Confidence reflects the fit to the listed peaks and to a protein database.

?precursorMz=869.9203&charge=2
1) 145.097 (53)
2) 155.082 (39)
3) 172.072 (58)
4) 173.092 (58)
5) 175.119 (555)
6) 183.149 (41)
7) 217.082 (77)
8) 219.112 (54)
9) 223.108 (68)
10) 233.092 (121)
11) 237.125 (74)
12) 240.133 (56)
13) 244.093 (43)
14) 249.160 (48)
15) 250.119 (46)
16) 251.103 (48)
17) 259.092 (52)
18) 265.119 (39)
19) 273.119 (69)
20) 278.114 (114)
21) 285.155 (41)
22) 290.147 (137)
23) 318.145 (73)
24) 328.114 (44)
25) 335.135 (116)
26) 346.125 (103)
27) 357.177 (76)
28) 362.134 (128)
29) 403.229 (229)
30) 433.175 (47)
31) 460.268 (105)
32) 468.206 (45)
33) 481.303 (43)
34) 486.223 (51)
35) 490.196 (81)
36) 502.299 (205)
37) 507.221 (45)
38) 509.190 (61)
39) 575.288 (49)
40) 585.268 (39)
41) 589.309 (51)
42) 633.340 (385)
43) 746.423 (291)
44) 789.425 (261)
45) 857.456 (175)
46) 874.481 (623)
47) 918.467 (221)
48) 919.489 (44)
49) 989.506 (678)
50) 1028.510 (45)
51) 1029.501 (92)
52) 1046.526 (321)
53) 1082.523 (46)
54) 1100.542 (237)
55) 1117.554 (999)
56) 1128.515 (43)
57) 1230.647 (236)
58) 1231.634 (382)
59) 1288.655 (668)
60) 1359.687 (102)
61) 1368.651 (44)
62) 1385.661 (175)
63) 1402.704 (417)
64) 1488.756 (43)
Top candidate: YSEELAQESLEWVR (confident)
Modifications: none; Chemical formula: C77H115N19O27; Monoisotopic mass: 1737.8210 Da; Precursor mass error: +2.9 ppm; Bonds covered: 10 of 13; From protein: Transgelin (g.10536, A0A1B6FMU2); Position in protein: 23-36; Order taken from the database: Y1-S2, S9-L10, W12-V13
Fragment matches:
1) 145.097 (53) "?"
2) 155.082 (39) "?"
3) 172.072 (58) "?"
4) 173.092 (58) "?"
5) 175.119 (555) "y(1)"
6) 183.149 (41) "?"
7) 217.082 (77) "?"
8) 219.112 (54) "?"
9) 223.108 (68) "a(2)"
10) 233.092 (121) "b(2)-H2O"
11) 237.125 (74) "?"
12) 240.133 (56) "?"
13) 244.093 (43) "?"
14) 249.160 (48) "?"
15) 250.119 (46) "?"
16) 251.103 (48) "b(2)"
17) 259.092 (52) "?"
18) 265.119 (39) "?"
19) 273.119 (69) "?"
20) 278.114 (114) "?"
21) 285.155 (41) "?"
22) 290.147 (137) "?"
23) 318.145 (73) "?"
24) 328.114 (44) "internal-SEE-H2O"
25) 335.135 (116) "?"
26) 346.125 (103) "internal-SEE"
27) 357.177 (76) "?"
28) 362.134 (128) "b(3)-H2O"
29) 403.229 (229) "?"
30) 433.175 (47) "?"
31) 460.268 (105) "y(3)"
32) 468.206 (45) "?"
33) 481.303 (43) "?"
34) 486.223 (51) "?"
35) 490.196 (81) "?"
36) 502.299 (205) "?"
37) 507.221 (45) "?"
38) 509.190 (61) "b(4)"
39) 575.288 (49) "?"
40) 585.268 (39) "?"
41) 589.309 (51) "y(4)"
42) 633.340 (385) "?"
43) 746.423 (291) "?"
44) 789.425 (261) "y(6)"
45) 857.456 (175) "?"
46) 874.481 (623) "?"
47) 918.467 (221) "y(7)"
48) 919.489 (44) "?"
49) 989.506 (678) "?"
50) 1028.510 (45) "y(8)-H2O"
51) 1029.501 (92) "y(8)-NH3"
52) 1046.526 (321) "y(8)"
53) 1082.523 (46) "?"
54) 1100.542 (237) "y(9)-NH3"
55) 1117.554 (999) "y(9)"
56) 1128.515 (43) "?"
57) 1230.647 (236) "y(10)"
58) 1231.634 (382) "?"
59) 1288.655 (668) "?"
60) 1359.687 (102) "y(11)"
61) 1368.651 (44) "?"
62) 1385.661 (175) "?"
63) 1402.704 (417) "?"
64) 1488.756 (43) "?"
Probably mixed in: ATYNGLEDQLMVIDR, charge 2, m/z 869.43; its peaks: b(2) (173.092) | y(2) (290.147) | y(3) (403.229) | y(4) (502.299) | b(5) (507.221) | y(5) (633.340) | y(6) (746.423) | y(7) (874.481) | y(8) (989.506) | y(10) (1231.634) | y(11) (1288.655) | y(12) (1402.704)

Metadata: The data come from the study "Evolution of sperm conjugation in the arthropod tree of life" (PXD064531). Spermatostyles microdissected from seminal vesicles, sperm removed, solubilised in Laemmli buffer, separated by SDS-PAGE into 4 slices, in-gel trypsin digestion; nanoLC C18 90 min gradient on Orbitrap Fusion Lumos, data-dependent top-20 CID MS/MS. Experimental condition: organism: Cuerna striata; material: spermatostyles (pooled from several males); extract: SDS-PAGE gel slice, in-gel tryptic digest; fraction: gel slice 2. The digest was prepared with trypsin. The measurements were made on Orbitrap Fusion Lumos.